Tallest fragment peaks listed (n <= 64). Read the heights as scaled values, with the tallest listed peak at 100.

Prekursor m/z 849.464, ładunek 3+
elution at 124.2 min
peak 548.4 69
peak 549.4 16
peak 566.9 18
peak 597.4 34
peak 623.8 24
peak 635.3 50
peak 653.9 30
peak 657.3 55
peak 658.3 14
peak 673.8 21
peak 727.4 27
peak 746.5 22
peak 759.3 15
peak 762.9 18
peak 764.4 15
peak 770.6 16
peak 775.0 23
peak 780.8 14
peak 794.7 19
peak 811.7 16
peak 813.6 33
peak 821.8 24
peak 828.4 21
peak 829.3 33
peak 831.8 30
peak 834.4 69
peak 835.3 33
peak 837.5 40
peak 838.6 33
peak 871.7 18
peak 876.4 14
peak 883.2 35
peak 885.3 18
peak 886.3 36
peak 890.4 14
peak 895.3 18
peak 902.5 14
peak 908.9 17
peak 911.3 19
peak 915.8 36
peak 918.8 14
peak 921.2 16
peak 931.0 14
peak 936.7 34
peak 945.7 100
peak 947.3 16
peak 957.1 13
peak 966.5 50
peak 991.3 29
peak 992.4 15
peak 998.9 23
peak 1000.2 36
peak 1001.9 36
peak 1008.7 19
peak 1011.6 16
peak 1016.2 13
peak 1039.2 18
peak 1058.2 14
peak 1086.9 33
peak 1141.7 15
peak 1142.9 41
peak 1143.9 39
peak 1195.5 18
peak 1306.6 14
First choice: [+304.2071]-TYSAPAINAIQGGSFESPK[+304.2071] (0.99)
Mods: a TMTpro tag on the N-terminus and a TMTpro tag on K19; Elemental formula: C102[13C]14H182N24[15N]4O35; Share of listed intensity explained: 24%; Bond coverage: 9 of 18; Protein's organism: Homo sapiens
Peak annotations:
ion	m/z
y2	548.4
y2 isotope	549.4
b9++	597.4
y3	635.3
b10++	653.9
b4	727.4
b12++ or y4-H2O	746.5
y4	764.4
b13++	775.0
b15-H2O++	883.2
b6	895.3
b17++	1000.2
b7	1008.7
b10	1306.6

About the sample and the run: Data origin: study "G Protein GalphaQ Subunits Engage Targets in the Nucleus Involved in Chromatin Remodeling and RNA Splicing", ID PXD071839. The origin of the sample is Homo sapiens. Conditions of this sample: strain: HEK293A; material: cells; extract: streptavidin pulldown of biotinylated proteins; multiplexed conditions: Galphaq(Q209L)-TurboID, Galphaq(wild type)-TurboID, TurboID-CaaX control. The protein sample was treated with trypsin for digestion. Instrument used: Orbitrap Fusion. Fragmentation used: CID. Fragment masses are of low resolution, good to about 0.5 m/z.